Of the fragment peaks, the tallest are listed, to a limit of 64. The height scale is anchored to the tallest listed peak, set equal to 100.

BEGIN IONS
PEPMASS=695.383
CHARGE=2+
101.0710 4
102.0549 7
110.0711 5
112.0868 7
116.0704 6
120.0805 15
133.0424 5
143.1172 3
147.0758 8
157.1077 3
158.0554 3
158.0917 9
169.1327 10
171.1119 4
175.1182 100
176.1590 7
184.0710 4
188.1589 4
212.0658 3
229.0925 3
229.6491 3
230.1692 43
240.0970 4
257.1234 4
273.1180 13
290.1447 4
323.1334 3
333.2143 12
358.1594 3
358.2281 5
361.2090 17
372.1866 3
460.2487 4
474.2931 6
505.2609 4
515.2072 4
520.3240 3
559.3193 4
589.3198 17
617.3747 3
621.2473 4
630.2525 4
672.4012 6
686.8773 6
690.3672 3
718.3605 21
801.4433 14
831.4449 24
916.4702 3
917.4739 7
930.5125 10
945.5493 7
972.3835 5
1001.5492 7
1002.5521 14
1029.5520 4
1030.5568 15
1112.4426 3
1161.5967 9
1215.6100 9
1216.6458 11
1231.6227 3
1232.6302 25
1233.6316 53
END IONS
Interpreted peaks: imm(E) (102.0549) | imm(R-17) (112.0868) | internal-VA-28 (143.1172) | y_1-18 (157.1077) | y_1-17 (158.0917) | internal-VA (171.1119) | y_1 (175.1182) | cleaved tag (230.1692) | y_2-17 (273.1180) | y_2 (290.1447) | a_1 (333.2143) | internal-LDE (358.1594) | b_1 (361.2090) | y_3-17 (372.1866) | y_4 (460.2487) | b_2 (474.2931) | y_5 (559.3193) | b_3 (589.3198) | y_6 (672.4012) | a_4 (690.3672) | b_4 (718.3605) | y_7 (801.4433) | b_5 (831.4449) | y_8 (916.4702) | b_6 (930.5125) | b_7 (1001.5492) | y_9 (1029.5520)
Sequence: (tmt)-MLDELVAVDR
Confidence: 0.99
Calculated mass: 1388.7536 Da
Share of listed intensity explained: 55%
Bond coverage: 9 of 9
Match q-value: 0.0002
From protein: MACPF domain-containing protein (NEMVEDRAFT_v1g115372, A7SEK6)
Position in protein: 256-265
Organism: Nematostella vectensis
Neutral mass: 1388.751 Da
Stretches of unproven order: none

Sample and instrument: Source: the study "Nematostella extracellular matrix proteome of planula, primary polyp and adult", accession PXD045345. The material is from Nematostella vectensis. Sample conditions: material: decellularized mesoglea (extracellular matrix). Protease: trypsin. Source instrument: Q Exactive.